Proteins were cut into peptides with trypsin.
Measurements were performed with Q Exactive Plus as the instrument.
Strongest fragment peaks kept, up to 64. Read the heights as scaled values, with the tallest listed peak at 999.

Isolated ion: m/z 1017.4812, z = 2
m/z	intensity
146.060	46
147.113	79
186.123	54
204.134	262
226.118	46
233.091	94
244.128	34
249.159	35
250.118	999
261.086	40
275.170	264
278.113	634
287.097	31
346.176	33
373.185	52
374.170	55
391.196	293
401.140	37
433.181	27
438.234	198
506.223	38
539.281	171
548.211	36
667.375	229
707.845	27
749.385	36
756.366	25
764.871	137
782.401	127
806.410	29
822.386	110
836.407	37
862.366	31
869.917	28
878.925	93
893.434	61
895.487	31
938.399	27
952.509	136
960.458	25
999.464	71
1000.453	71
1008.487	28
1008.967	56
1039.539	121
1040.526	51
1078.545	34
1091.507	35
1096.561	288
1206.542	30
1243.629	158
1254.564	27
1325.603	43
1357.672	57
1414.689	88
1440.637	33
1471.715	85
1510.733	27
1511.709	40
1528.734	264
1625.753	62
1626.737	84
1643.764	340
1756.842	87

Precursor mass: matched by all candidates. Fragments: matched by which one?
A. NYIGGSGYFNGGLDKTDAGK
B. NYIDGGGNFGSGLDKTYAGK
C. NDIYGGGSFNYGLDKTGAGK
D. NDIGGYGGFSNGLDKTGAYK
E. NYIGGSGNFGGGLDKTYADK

It is B, NYIDGGGNFGSGLDKTYAGK.

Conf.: 99%
Peaks accounted for: y1 +K = 147.113, y2 +G = 204.134, y3 +A = 275.170, y4 +Y = 438.234, y5 +T = 539.281, y6 +K = 667.375, y7 +D = 782.401, y8 +L = 895.487, y9 +G = 952.509, y10 +S = 1039.539, y11 +G = 1096.561, y12 +F = 1243.629, y13 +N = 1357.672, y14 +G = 1414.689, y14^2 = 707.845, y15 +G = 1471.715, y16 +G = 1528.734, y16^2 = 764.871, y17 +D = 1643.764, y17^2 = 822.386, y18 +I = 1756.842, y18^2 = 878.925, y19^2 +Y = 960.458, b2 +NY = 278.113, b3 +I = 391.196, b4 +D = 506.223, b9 = 938.399, y2-H2O = 186.123, y11-H2O = 1078.545, y16-H2O = 1510.733, y16-NH3 = 1511.709, y17-H2O = 1625.753, y17-NH3 = 1626.737, y18-H2O^2 = 869.917, b2-NH3 = 261.086, b3-H2O = 373.185, b3-NH3 = 374.170, a2 = 250.118, parent-NH3^2 = 1008.967, int(DK) = 244.128, int(DGGG) = 287.097